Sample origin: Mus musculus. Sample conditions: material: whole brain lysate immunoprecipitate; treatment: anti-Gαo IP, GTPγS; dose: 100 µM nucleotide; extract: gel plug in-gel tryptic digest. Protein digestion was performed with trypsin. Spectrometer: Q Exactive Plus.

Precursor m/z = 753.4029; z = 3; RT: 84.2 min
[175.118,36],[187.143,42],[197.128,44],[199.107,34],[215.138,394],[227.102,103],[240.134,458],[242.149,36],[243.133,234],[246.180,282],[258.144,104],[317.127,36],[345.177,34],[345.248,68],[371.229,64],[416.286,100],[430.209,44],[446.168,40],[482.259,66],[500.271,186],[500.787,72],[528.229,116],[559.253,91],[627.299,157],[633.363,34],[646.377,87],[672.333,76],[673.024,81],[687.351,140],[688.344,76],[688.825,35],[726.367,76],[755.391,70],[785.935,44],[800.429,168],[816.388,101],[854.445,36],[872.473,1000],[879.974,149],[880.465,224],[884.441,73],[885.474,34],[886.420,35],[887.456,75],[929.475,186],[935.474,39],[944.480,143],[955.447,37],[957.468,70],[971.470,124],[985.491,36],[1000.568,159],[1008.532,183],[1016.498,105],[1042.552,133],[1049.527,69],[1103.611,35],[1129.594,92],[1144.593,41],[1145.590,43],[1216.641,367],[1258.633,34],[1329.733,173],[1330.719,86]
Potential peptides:
1. IEKEGMQLISEKPETEAVVK [almost certain]
Modifications: none | Theoretical neutral mass: 2257.1875 Da | Backbone bonds with an ion: 14 of 19 | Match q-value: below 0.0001 | Species: Mus musculus | Residues whose order the peaks leave open: I1-E2, G5-M6, P13-E14, T15-E16, V19-K20
Peak annotations:
- 246.180: y2
- 345.248: y3
- 416.286: y4
- 646.377: y6
- 872.473: y8
- 1000.568: y9
- 500.787: y9++
- 1216.641: y11
- 1329.733: y12
- 785.935: y14++
- 879.974: y16++
- 944.480: y17++
- 1008.532: y18++
- 243.133: b2
- 371.229: b3
- 500.271: b4
- 688.344: b6
- 816.388: b7
- 929.475: b8
- 1042.552: b9
- 1129.594: b10
- 1258.633: b11
- 957.468: b17++
- 935.474: y17-H2O++
- 482.259: b4-H2O
- 215.138: a2
- 199.107: PE-CO internal
- 227.102: PE internal
- 240.134: EK-H2O internal
- 242.149: QL internal
- 258.144: EK internal
- 317.127: GMQ internal
- 345.177: SEK internal
- 430.209: GMQL internal
- 446.168: EGMQ internal
- 528.229: PETEA internal
- 627.299: PETEAV internal